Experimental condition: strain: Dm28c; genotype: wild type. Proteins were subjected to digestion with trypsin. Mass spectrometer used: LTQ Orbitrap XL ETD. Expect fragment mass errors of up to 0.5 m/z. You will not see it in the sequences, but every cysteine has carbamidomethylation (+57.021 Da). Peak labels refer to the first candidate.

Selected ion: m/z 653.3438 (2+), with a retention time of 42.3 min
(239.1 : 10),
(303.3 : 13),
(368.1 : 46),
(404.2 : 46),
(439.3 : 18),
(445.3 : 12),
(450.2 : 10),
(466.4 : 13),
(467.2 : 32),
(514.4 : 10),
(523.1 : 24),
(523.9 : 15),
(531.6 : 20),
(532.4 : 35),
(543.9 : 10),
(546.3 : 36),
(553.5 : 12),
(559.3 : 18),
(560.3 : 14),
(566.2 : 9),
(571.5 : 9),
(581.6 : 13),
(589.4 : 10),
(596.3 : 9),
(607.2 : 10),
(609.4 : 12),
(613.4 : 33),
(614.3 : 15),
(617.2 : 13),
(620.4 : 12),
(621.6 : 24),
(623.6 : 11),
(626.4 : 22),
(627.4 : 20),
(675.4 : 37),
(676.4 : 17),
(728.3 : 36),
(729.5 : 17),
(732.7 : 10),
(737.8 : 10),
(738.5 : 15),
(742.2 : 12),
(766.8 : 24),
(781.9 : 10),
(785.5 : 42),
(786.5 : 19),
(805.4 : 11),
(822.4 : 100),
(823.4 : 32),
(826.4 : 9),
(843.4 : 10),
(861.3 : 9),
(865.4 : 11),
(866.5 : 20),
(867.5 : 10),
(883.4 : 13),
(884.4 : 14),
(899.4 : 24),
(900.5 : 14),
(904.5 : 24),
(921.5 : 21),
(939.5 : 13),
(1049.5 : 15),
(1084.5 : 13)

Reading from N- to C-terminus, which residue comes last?
Lysine (K).

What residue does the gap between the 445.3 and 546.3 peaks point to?
Subtraction gives 101.0, which matches the residue mass of threonine (T) (101.0).

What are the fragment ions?
y4	445.3
y5 +T	546.3
y6 +E	675.4
y7 +F	822.4
y8 +V	921.5
y9 +Q	1049.5
y10^2 +Q	589.4
b7	861.3
y7-NH3	805.4
y8-NH3	904.5
b2-H2O	239.1
b3-NH3	368.1
b4-H2O	466.4
b4-NH3	467.2
b5-H2O	613.4
b7-H2O	843.4
b9-H2O	1084.5
y6 isotope	676.4
y7 isotope	823.4

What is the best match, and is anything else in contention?
QQQVFETLQGK - 99%

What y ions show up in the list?
y4, y5, y6, y7, y8, y9 and y10.

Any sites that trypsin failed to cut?
None were missed.